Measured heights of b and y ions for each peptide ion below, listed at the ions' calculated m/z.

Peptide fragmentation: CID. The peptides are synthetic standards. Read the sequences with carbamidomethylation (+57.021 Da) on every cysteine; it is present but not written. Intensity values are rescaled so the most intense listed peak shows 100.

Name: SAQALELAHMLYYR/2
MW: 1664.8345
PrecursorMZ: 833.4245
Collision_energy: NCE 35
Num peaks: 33
287.1350 4 b3
338.1823 7 y2
358.1721 10 b4
461.2431 1 b9(2+)
471.2562 8 b5
477.2367 1 y7(2+)
501.2456 26 y3
526.7633 1 b10(2+)
533.7787 1 y8(2+)
583.3054 4 b11(2+)
598.3000 5 y9(2+)
600.2988 12 b6
614.3297 27 y4
654.8421 10 y10(2+)
690.3607 14 y11(2+)
713.3828 10 b7
745.3702 71 y5
746.3687 22 b13(2+)
754.3900 17 y12(2+)
784.4199 13 b8
789.9085 11 y13(2+)
882.4291 100 y6
921.4789 22 b9
953.4662 84 y7
1052.5193 24 b10
1066.5503 65 y8
1165.6034 27 b11
1195.5929 69 y9
1308.6769 25 y10
1328.6667 11 b12
1379.7140 15 y11
1491.7301 8 b13
1507.7726 1 y12

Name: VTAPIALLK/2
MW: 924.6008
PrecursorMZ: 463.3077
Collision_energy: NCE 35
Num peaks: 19
147.1128 1 y1
201.1234 28 b2
260.1969 5 y2
272.1605 3 b3
279.2047 1 y5(2+)
327.7311 11 y6(2+)
363.2496 31 y7(2+)
369.2133 1 b4
373.2809 2 y3
413.7735 2 y8(2+)
444.3181 3 y4
482.2973 1 b5
553.3344 1 b6
557.4021 2 y5
654.4549 71 y6
666.4185 3 b7
725.4920 100 y7
779.5026 1 b8
826.5397 13 y8

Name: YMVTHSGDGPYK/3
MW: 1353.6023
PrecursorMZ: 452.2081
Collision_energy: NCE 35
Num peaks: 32
147.1128 1 y1
204.1181 1 y3(2+)
290.1423 1 y5(2+)
295.1111 10 b2
310.1761 1 y2
316.6467 2 b5(2+)
360.1627 1 b6(2+)
362.1690 1 y7(2+)
388.6734 1 b7(2+)
394.1795 1 b3
407.2289 1 y3
430.6985 7 y8(2+)
446.1869 7 b8(2+)
464.2504 3 y4
474.6976 1 b9(2+)
481.2223 8 y9(2+)
495.2272 1 b4
523.2240 1 b10(2+)
530.7565 100 y10(2+)
579.2773 1 y5
596.2768 15 y11(2+)
604.7557 1 b11(2+)
632.2861 1 b5
636.2988 1 y6
719.3181 1 b6
723.3308 3 y7
776.3396 1 b7
860.3897 1 y8
948.3880 1 b9
961.4374 1 y9
1045.4408 1 b10
1060.5059 1 y10

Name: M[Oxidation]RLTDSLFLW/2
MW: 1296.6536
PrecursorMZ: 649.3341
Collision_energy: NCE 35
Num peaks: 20
205.0972 20 y1
304.1438 1 b2
318.1812 29 y2
417.2129 4 b7(2+)
417.2278 4 b3
465.2496 10 y3
490.7471 42 b8(2+)
518.2755 3 b4
547.2892 100 b9(2+)
578.3337 2 y4
633.3025 5 b5
665.3657 1 y5
720.3345 3 b6
780.3926 1 y6
833.4186 28 b7
881.4404 1 y7
980.4870 59 b8
994.5244 2 y8
1093.5710 72 b9
1150.6255 1 y9

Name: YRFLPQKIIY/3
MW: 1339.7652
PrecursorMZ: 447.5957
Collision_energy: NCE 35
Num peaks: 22
160.5895 1 b2(2+)
182.0812 13 y1
234.1237 1 b3(2+)
290.6657 2 b4(2+)
295.1652 1 y2
320.1717 1 b2
339.1921 4 b5(2+)
381.2314 17 y6(2+)
403.2214 2 b6(2+)
408.2493 1 y3
467.2401 3 b3
467.2689 3 b7(2+)
523.8109 5 b8(2+)
536.3442 3 y4
580.3242 100 b4
580.3530 100 b9(2+)
589.3582 1 y9(2+)
664.4028 2 y5
677.3770 1 b5
761.4556 5 y6
805.4355 1 b6
933.5305 1 b7

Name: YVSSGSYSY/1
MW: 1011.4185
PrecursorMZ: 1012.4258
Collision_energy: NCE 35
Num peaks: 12
350.1711 4 b3
432.1765 7 y3
437.2031 3 b4
494.2245 3 b5
519.2086 3 y4
576.2300 8 y5
581.2566 23 b6
663.2620 35 y6
744.3199 55 b7
750.2941 100 y7
831.3519 65 b8
849.3625 7 y8

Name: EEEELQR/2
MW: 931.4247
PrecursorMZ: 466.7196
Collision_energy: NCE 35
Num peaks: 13
175.1190 68 y1
259.0925 26 b2
273.1557 3 y4(2+)
303.1775 100 y2
337.6770 13 y5(2+)
388.1351 8 b3
402.1983 6 y6(2+)
416.2616 82 y3
517.1777 4 b4
545.3042 40 y4
630.2617 6 b5
674.3468 20 y5
758.3203 20 b6

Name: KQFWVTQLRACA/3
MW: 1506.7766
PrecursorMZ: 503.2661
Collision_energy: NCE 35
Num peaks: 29
239.1156 1 y4(2+)
250.0856 5 y2
257.1608 1 b2
295.6576 4 y5(2+)
295.6579 4 b4(2+)
321.1227 8 y3
345.1921 8 b5(2+)
359.6869 14 y6(2+)
395.7159 31 b6(2+)
404.2292 6 b3
410.2107 47 y7(2+)
459.7449 24 y8(2+)
459.7452 24 b7(2+)
477.2238 30 y4
516.2873 17 b8(2+)
552.7845 4 y9(2+)
590.3079 57 y5
590.3085 57 b4
594.3378 21 b9(2+)
626.3188 4 y10(2+)
629.8564 31 b10(2+)
689.3770 41 b5
690.3481 19 y11(2+)
709.8717 100 b11(2+)
718.3665 33 y6
790.4246 8 b6
819.4141 13 y7
918.4825 4 y8
918.4832 4 b7

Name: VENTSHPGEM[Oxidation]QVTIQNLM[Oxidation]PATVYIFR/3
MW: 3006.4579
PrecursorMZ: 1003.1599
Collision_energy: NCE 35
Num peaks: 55
322.1874 2 y2
343.1612 1 b3
383.1799 1 b7(2+)
435.2476 2 y7(2+)
435.2714 2 y3
444.2089 1 b4
476.2120 2 b9(2+)
483.7740 3 y8(2+)
531.2409 3 b5
549.7297 2 b10(2+)
557.2917 2 y9(2+)
598.3348 13 y4
613.7590 2 b11(2+)
613.8337 2 y10(2+)
663.2932 4 b12(2+)
668.2998 3 b6
697.4032 11 y5
713.8170 2 b13(2+)
734.8845 7 y12(2+)
765.3526 4 b7
770.3590 8 b14(2+)
791.4265 14 y13(2+)
798.4509 10 y6
822.3741 4 b8
834.3883 8 b15(2+)
841.9504 8 y14(2+)
869.4880 6 y7
891.4098 7 b16(2+)
891.4846 7 y15(2+)
951.4166 8 b9
955.5139 12 y16(2+)
966.5407 100 y8
1021.4695 24 b18(2+)
1029.0315 2 y17(2+)
1093.5529 1 y18(2+)
1105.5144 8 b20(2+)
1113.5762 44 y9
1122.0636 1 y19(2+)
1205.5725 19 b22(2+)
1226.6602 17 y10
1239.1194 5 y21(2+)
1282.6354 5 y22(2+)
1287.1041 4 b23(2+)
1325.5791 11 b12
1340.7031 18 y11
1390.1808 2 y24(2+)
1417.1804 5 b25(2+)
1426.6267 5 b13
1454.7020 2 y25(2+)
1468.7617 10 y12
1539.7108 9 b14
1581.8457 1 y13
1667.7694 2 b15
1682.8934 1 y14
1894.8964 1 b17

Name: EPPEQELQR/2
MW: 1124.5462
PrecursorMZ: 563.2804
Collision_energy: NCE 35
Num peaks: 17
175.1190 16 y1
227.1026 15 b2
303.1775 36 y2
324.1554 1 b3
337.1850 6 y5(2+)
416.2616 27 y3
450.2327 100 y7(2+)
453.1980 1 b4
498.7591 1 y8(2+)
545.3042 80 y4
581.2566 1 b5
673.3628 23 y5
710.2991 1 b6
802.4053 4 y6
823.3832 1 b7
899.4581 16 y7
951.4418 1 b8

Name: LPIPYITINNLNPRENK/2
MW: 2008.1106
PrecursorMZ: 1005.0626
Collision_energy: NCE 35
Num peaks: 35
324.2282 3 b3
390.1983 1 y3
421.2809 1 b4
492.7647 4 y8(2+)
546.2994 5 y4
584.3442 6 b5
606.3282 2 y10(2+)
643.3522 22 y5
697.4283 9 b6
713.3940 7 y12(2+)
757.3951 14 y6
798.4760 7 b7
810.4670 3 b14(2+)
843.4521 100 y14(2+)
870.4792 35 y7
899.9941 13 y15(2+)
911.5601 8 b8
932.0098 12 b16(2+)
948.5205 21 y16(2+)
984.5221 27 y8
1025.6030 6 b9
1098.5651 15 y9
1139.6459 5 b10
1211.6492 5 y10
1252.7300 4 b11
1312.6968 19 y11
1366.7729 7 b12
1425.7809 8 y12
1463.8257 2 b13
1588.8442 2 y13
1619.9268 2 b14
1685.8970 11 y14
1748.9694 2 b15
1798.9810 1 y15
1863.0123 1 b16